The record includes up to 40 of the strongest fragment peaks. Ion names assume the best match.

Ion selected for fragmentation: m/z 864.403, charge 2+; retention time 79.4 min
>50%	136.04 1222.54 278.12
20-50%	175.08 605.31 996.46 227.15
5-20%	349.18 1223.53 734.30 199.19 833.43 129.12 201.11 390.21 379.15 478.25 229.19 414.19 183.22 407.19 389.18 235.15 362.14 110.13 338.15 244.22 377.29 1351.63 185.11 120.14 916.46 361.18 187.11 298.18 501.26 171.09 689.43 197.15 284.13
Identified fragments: 136.04 [immonium Y]; 175.08 [y1]; 278.12 [b3]; 349.18 [a4]; 377.29 [b4]; 478.25 [a5]; 605.31 [y5]; 734.30 [y6]; 833.43 [y7]; 996.46 [y8]; 1222.54 [y10]; 1223.53 [y10 M+1]; 1351.63 [y11]
Shortlist:
#1 GGYVEPEYVEAMLDR, firm, 99%
Modified residues: none; Intensity explained: 58%; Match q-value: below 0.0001; Residues the ladder does not order: G1-Y3, P6-E7, A11-D14

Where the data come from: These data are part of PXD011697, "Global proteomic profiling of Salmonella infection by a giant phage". In terms of species, the sample is from Salmonella phage SPN3US. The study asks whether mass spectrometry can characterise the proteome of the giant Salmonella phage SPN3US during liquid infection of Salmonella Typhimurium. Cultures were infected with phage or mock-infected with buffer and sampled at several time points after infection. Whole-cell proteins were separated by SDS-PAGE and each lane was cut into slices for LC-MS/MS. Recorded for this sample: material: cells; medium: M9CA medium with glucose. Protease for the digest: trypsin. The mass spectrometer used for acquisition was Orbitrap Fusion Lumos. Fragment tolerance: 0.5 m/z.